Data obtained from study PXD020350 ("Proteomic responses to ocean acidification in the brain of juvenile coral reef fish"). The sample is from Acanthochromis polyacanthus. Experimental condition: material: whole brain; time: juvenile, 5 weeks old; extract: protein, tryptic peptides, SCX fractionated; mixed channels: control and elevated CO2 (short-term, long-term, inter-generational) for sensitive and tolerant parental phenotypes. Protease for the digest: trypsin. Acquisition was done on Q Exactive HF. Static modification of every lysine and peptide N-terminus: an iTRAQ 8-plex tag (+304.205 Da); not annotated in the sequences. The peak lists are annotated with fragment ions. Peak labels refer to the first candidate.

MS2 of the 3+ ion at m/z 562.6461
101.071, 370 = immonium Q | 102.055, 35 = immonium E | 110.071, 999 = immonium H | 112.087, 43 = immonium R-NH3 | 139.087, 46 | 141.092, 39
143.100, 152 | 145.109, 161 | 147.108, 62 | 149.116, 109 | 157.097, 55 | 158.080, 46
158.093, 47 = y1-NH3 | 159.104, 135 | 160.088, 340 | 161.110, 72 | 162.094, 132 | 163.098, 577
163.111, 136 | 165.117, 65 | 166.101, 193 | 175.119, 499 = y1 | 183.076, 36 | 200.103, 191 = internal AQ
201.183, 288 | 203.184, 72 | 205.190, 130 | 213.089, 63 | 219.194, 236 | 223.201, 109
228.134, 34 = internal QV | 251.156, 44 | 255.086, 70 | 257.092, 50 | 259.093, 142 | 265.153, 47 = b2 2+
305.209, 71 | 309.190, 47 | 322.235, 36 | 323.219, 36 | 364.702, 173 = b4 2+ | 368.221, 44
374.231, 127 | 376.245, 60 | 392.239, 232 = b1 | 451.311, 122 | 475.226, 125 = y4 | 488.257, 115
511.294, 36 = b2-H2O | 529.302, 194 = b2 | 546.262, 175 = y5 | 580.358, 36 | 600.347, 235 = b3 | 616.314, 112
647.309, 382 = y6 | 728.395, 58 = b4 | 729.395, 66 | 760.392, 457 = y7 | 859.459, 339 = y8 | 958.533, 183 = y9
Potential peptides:
- SHAQVVLTAGNER (high, 99%)
Calculated mass: 1684.9163 Da
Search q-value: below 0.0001
Species: Acanthochromis polyacanthus
Observed mass: 1684.916 Da